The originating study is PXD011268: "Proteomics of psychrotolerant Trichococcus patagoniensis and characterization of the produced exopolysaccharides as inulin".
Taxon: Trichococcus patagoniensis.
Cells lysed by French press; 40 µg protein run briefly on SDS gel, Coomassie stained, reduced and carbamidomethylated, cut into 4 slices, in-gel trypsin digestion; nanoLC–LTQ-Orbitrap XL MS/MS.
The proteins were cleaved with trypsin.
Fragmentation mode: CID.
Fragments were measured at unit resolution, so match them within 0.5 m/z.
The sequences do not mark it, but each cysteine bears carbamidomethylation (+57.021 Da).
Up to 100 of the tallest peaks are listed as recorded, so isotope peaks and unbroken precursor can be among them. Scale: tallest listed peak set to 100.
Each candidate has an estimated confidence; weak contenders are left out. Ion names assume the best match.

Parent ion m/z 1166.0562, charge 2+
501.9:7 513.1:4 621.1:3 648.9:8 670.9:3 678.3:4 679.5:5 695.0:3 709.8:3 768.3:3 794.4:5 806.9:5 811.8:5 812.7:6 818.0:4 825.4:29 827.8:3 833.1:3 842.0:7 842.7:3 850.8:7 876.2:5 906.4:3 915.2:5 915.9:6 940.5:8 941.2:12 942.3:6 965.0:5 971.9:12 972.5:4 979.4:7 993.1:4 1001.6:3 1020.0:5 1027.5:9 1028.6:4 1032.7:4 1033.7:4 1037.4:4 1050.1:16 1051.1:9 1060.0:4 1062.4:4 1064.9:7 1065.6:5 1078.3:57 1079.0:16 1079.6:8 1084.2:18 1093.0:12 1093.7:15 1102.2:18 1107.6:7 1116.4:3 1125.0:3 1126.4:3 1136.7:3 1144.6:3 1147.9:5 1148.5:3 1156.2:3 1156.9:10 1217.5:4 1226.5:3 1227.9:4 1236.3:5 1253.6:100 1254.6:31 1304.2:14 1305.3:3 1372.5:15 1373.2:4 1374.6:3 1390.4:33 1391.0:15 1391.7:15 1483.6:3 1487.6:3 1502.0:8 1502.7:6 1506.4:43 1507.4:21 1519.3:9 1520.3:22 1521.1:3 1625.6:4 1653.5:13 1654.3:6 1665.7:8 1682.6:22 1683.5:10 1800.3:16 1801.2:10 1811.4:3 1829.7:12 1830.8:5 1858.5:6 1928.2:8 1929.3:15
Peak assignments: 513.1 y5-H2O, 621.1 a5, 678.3 y6, 825.4 y7, 940.5 y8, 941.2 b7, 942.3 b7 isotope, 971.9 y16++, 1027.5 y9, 1028.6 y9 isotope, 1064.9 y17++, 1078.3 b8, 1093.0 b18++, 1156.9 precursor-H2O++, 1236.3 y11-NH3, 1253.6 y11, 1254.6 y11 isotope, 1304.2 b10, 1305.3 b10 isotope, 1372.5 y12-H2O, 1390.4 y12, 1506.4 b12, 1507.4 b12 isotope, 1519.3 y13, 1625.6 a13, 1653.5 b13, 1654.3 b13 isotope, 1682.6 y14, 1683.5 y14 isotope, 1829.7 y15, 1830.8 y15 isotope
Peptide: AMWLFYEHPESDFFGAKQK
Certainty: 99%
Not ruled out: none close
Elemental formula: C111H151N25O29S
Calculated mass: 2330.0830 Da
Mass error: +6.4 ppm
Matched intensity: 54%
Bonds covered: 12 of 18
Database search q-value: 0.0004